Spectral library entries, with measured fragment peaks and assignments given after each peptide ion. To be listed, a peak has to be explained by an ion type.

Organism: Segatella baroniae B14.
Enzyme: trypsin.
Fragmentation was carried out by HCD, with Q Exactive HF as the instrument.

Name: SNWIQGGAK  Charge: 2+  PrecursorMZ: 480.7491
84.081 24 immonium K-17
86.097 21 immonium L/I
101.071 9 immonium Q
115.050 18 int(GG)
129.102 83 y1-18
130.086 13 y1-17
147.113 25 y1
159.092 100 immonium W
174.087 11 a2
185.056 25 b2-17
200.139 9 y2-18
202.082 52 b2
314.146 11 int(QGGA)
332.193 46 y4
371.135 13 b3-17
371.697 18 y7-17(2+)
388.161 12 b3
443.225 38 y5-17
460.251 53 y5
573.335 63 y6
759.415 37 y7
Certainty: very high